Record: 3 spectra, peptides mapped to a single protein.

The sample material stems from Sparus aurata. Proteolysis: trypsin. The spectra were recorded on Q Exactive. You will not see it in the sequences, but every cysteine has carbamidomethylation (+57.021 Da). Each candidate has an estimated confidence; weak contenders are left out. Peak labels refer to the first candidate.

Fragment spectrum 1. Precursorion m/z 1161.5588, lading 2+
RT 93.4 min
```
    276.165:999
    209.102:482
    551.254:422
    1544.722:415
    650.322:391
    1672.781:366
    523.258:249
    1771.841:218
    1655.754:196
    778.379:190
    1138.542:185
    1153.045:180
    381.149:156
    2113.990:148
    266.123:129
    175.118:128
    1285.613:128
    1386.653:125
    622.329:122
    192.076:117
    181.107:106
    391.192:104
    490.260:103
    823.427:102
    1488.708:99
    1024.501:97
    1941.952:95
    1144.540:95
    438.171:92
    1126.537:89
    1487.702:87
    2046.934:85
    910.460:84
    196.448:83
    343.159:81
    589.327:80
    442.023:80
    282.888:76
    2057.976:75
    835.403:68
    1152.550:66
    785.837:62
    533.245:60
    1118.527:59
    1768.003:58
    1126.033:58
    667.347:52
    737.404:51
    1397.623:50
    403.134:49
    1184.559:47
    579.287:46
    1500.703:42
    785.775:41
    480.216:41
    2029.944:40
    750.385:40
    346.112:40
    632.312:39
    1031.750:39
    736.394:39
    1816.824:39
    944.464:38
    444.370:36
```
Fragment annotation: y1 (175.118); a2 (181.107); b2 (209.102); b3 (266.123); y2 (276.165); int. GDGL (343.159); b4 (381.149); y3 (391.192); b5 (438.171); y4 (490.260); a6 (523.258); b6-H2O (533.245); b6 (551.254); y5 (589.327); a7 (622.329); b7-H2O (632.312); b7 (650.322); y6 (736.394); a8 (750.385); b8 (778.379); y7 (823.427); b9 (835.403); y8 (910.460); y9 (1024.501); y21++ (1126.033); y21++ isotope (1126.537); y10 (1138.542); parent-H2O++ (1152.550); parent-NH3++ (1153.045); b12 (1184.559); y11 (1285.613); y12 (1386.653); y13 (1487.702); y13 isotope (1488.708); y14 (1544.722); y15-NH3 (1655.754); y15 (1672.781); y16 (1771.841); y18 (1941.952); b20 (2046.934); y20 (2113.990)
Best hit: AHGDGLVQGTTFNNSSFVVDTR
Est. probability: 0.99

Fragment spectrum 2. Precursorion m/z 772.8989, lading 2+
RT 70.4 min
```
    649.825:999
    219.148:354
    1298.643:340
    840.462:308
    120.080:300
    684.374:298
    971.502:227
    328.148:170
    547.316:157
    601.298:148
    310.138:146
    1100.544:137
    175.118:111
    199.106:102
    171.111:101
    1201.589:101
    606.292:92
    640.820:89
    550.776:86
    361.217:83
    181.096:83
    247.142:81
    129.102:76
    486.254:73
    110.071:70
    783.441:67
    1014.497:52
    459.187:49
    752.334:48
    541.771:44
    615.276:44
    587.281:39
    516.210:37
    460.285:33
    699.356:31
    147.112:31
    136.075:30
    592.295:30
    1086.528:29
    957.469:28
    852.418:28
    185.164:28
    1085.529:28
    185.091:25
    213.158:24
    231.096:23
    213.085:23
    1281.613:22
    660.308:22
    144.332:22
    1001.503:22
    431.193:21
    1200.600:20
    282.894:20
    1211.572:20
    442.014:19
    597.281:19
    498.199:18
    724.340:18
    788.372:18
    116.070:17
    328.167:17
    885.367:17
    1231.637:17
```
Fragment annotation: imm(H) (110.071); imm(F) (120.080); int. PT-CO (171.111); y1 (175.118); int. PT-H2O (181.096); int. PT (199.106); int. TE-H2O (213.085); a2 (219.148); int. TE (231.096); b2 (247.142); int. PTE-H2O (310.138); int. PTE (328.148); y3 (361.217); int. PTEM (459.187); y4 (460.285); y9++ (486.254); int. PTEMG (516.210); y10-H2O++ (541.771); y5 (547.316); y10++ (550.776); y11-H2O++ (592.295); y11++ (601.298); int. PTEMGV (615.276); y12-H2O++ (640.820); y12++ (649.825); y6 (684.374); y13++ (699.356); y7 (783.441); y8 (840.462); y9 (971.502); y10 (1100.544); y11 (1201.589); y12-NH3 (1281.613); y12 (1298.643)
Best hit: FVPTEMGVHSVSVR
Est. probability: 0.99

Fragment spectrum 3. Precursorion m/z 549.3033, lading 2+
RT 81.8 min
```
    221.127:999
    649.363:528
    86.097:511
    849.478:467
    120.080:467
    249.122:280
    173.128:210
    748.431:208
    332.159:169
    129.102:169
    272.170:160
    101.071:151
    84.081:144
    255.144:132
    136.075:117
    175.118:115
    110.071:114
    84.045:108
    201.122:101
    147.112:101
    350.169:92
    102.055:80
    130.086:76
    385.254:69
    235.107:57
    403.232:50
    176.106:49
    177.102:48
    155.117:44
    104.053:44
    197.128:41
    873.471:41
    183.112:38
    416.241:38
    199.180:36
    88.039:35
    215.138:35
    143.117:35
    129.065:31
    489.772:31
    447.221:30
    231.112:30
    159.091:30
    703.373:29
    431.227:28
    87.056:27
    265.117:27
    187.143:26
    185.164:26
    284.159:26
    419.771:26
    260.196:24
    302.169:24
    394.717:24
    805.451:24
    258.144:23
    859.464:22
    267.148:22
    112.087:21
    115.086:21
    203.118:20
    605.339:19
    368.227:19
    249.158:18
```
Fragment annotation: imm(L/I) (86.097); imm(R-NH3) (112.087); imm(F) (120.080); imm(Y) (136.075); int. TV-CO (173.128); y1 (175.118); int. TV-H2O (183.112); int. TV (201.122); a2 (221.127); b2-H2O (231.112); b2 (249.122); y2-NH3 (255.144); int. TY (265.117); y2 (272.170); int. TVT-H2O (284.159); int. TVT (302.169); b3-H2O (332.159); b3 (350.169); y3-NH3 (368.227); y3 (385.254); y7-H2O++ (416.241); b4-H2O (431.227); y8-H2O++ (489.772); y5 (649.363); y6 (748.431); y7 (849.478)
Best hit: TFTVTYIPR
Est. probability: 0.99

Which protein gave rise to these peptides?
Filamin B (FLNB, A0A671XTP3).